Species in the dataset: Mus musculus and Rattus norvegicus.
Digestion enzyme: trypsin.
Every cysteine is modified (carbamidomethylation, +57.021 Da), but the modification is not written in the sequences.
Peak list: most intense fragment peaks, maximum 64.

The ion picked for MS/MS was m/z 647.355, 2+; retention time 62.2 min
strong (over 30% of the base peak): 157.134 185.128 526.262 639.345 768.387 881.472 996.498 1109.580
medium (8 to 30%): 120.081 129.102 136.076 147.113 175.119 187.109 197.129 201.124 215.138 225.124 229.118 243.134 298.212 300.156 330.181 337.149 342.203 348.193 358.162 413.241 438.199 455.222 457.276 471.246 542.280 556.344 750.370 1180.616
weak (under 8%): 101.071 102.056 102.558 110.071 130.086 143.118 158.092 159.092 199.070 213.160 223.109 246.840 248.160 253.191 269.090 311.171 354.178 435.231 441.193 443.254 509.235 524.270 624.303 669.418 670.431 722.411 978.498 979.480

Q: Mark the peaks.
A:
- y1, 147.11
- y5 2+, 311.17
- y6, 768.39
- y7, 881.47
- y8, 996.50
- y9, 1109.58
- y10, 1180.62
- b2, 185.13
- b3, 298.21
- b4, 413.24
- y1-H2O, 129.10
- y1-NH3, 130.09
- y6-H2O, 750.37
- y8-H2O, 978.50
- y8-NH3, 979.48
- a2, 157.13
- internal-LT-H2O, 197.13
- internal-IS[Formyl]-CO, 201.12
- internal-LT, 215.14
- internal-IS[Formyl], 229.12
- internal-AIS[Formyl], 300.16
- internal-IS[Formyl]L, 342.20
- imm. E, 102.06
- imm. F, 120.08

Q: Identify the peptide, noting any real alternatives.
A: LAIS[Formyl]LFLTMEK 90%

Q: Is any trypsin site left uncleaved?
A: Missed sites: 0.

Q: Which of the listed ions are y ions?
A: y1, y5, y6, y7, y8, y9 and y10.

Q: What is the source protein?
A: 3'-5' exoribonuclease HELZ2 (Helz2, E9QAM5, Mus musculus), residues 1658 to 1668; it is shared, with other genes numbering 3.

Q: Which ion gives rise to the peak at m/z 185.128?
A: The ion b2 accounts for m/z 185.128: the first 2 residues (LA), charge 1+.